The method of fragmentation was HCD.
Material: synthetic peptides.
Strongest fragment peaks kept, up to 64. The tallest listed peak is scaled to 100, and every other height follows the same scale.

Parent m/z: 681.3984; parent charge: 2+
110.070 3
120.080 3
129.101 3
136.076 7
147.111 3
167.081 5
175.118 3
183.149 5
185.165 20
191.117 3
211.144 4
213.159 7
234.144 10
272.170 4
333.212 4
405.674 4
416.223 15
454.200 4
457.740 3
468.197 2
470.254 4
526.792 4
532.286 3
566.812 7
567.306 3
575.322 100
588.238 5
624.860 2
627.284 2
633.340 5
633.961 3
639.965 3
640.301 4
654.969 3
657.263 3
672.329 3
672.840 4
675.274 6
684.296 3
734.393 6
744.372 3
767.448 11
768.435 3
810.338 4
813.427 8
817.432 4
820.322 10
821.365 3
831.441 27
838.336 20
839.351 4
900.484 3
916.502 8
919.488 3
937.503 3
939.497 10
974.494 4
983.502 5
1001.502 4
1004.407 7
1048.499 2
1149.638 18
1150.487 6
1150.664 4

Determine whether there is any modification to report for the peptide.
No.

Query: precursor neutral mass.
Taking the proton mass 1.00728 off the m/z and then multiplying by 2 gives 1360.782 Da.

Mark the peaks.
147.111 y1
234.144 y2
333.212 y3
939.497 y8
470.254 y8++
526.792 y9++
1149.638 y10
575.322 y10++
624.860 y11++
213.159 b2
916.502 b8
129.101 y1-H2O
566.812 y10-NH3++
185.165 a2
183.149 internal PL-CO
211.144 internal PL
110.070 Imm-H

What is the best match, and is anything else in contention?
{"LVPLNQNHLVSK": 0.99}

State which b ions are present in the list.
b2 and b8.

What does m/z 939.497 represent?
Peak at m/z 939.497, assigned y8: the last 8 residues (NQNHLVSK), charge 1+.

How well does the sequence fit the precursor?
The calculated m/z is 681.3986, so the error is -0.3 ppm.

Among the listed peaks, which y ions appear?
y1, y2, y3, y8, y9, y10 and y11.